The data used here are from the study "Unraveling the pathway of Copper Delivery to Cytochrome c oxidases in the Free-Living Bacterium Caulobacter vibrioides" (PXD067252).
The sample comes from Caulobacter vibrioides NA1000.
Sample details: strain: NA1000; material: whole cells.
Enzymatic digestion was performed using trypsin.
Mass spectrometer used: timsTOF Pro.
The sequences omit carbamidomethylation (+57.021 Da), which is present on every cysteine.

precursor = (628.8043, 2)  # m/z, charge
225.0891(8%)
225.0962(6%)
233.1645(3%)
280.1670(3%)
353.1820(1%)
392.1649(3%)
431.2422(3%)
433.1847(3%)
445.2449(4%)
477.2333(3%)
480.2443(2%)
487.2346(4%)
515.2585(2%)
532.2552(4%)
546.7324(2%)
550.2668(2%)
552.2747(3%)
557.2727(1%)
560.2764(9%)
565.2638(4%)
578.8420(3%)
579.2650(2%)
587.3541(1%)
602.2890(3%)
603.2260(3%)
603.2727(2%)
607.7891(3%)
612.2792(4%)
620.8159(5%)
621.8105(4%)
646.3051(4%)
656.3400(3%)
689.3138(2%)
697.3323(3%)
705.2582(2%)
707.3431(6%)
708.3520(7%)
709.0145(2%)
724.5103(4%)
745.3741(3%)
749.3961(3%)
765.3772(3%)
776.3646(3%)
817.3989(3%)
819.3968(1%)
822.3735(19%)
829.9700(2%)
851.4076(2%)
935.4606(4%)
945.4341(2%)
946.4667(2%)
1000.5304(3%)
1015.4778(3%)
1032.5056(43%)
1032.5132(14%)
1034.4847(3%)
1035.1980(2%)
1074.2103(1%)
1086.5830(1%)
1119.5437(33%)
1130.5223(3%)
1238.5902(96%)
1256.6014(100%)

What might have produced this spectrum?
HSPIDFEANAR [high]

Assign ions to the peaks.
prec	1256.6014
y10	1119.5437
y7	822.3735
y9	1032.5132
y5	560.2764
y6	707.3431
b2	225.0962
y8	935.4606
b5-H2O	532.2552
y4	431.2422
y9-NH3	1015.4778
b6	697.3323
b5	550.2668

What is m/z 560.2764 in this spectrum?
The peak at m/z 560.2764 comes from y5, that is, the last 5 residues (EANAR), charge 1+.

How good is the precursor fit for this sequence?
Referenced to the computed m/z of 628.8046, the error is -0.4 ppm.